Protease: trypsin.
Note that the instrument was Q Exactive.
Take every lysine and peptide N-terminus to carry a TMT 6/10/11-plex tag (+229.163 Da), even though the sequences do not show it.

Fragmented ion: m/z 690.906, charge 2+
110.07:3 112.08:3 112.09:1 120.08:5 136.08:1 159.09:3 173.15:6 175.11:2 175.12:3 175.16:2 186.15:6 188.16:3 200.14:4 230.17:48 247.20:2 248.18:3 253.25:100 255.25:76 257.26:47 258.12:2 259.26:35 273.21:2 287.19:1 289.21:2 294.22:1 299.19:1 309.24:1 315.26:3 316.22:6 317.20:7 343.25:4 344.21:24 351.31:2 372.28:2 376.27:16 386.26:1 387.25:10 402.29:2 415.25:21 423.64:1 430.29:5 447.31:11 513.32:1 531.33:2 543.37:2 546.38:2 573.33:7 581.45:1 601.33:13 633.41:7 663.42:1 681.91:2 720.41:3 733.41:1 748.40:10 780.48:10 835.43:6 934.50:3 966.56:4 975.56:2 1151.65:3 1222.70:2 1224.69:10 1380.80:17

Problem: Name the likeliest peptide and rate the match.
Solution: NAWFSVAK [99%]

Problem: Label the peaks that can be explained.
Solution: 376.27 [y1], 447.31 [y2], 546.38 [y3], 633.41 [y4], 780.48 [y5], 966.56 [y6], 344.21 [b1], 415.25 [b2], 601.33 [b3], 748.40 [b4], 835.43 [b5], 934.50 [b6], 430.29 [y2-17], 316.22 [a1], 387.25 [a2], 573.33 [a3], 720.41 [a4], 1380.80 [parent], 120.08 [imm F], 159.09 [imm W], 230.17 [whole tag]